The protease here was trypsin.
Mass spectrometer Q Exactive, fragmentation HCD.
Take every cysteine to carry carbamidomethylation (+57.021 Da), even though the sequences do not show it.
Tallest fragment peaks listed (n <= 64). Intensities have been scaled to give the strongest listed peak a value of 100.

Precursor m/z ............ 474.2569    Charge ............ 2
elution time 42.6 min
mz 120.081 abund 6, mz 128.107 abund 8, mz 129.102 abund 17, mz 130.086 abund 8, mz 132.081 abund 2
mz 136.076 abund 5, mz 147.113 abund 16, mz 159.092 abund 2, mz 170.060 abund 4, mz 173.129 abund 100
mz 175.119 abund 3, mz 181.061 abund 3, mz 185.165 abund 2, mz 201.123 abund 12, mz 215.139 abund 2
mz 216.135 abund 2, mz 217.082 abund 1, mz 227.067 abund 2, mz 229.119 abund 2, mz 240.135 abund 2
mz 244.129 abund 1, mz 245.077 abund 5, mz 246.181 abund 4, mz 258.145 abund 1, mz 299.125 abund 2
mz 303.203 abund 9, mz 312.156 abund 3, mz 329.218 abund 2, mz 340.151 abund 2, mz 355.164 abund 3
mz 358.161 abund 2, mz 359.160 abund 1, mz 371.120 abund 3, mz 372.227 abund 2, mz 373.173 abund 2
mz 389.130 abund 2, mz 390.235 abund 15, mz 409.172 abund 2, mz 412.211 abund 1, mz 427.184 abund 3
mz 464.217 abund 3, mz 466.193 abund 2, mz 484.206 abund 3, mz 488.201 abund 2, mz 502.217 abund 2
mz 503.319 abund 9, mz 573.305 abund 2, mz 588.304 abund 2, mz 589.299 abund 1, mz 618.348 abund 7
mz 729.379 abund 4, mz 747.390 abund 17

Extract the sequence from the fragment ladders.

The precursor at m/z 474.2569 with charge 2+ has a neutral mass of 946.499 Da.

y ions in order from the C-terminus, measured from water plus a proton (19.018):
y1 147.113: +128.095 = K
y2 246.181: +99.068 = V
y3 303.203: +57.022 = G
y4 390.235: +87.032 = S
y5 503.319: +113.084 = L/I
y6 618.348: +115.029 = D
y7 747.390: +129.042 = E
From the last y ion up to MH+: 200.12 = possibly L/I + S, or T + V (order not shown)

What the steps support is [gap 200.12]EDLSGVK; they leave the rest open. Read L as L or I.

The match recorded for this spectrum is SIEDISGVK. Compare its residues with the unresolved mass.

200.12: SI, 200.116 by calculation
Its calculated mass is 946.497 Da, and the precursor gives 946.499.

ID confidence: 0.99
Peak labels:
y1	147.113
y2	246.181
y3	303.203
y4	390.235
y5	503.319
y6	618.348
y7	747.390
b2	201.123
y1-H2O	129.102
y1-NH3	130.086
y4-H2O	372.227
y7-H2O	729.379
b3-H2O	312.156
b4-H2O	427.184
a2	173.129
internal-ED-CO	217.082
internal-ED-H2O	227.067
internal-DI	229.119
internal-ISG-H2O	240.135
internal-SGV	244.129
internal-ED	245.077
internal-ISG	258.145
internal-IED-H2O	340.151
internal-IED	358.161
internal-DISG	373.173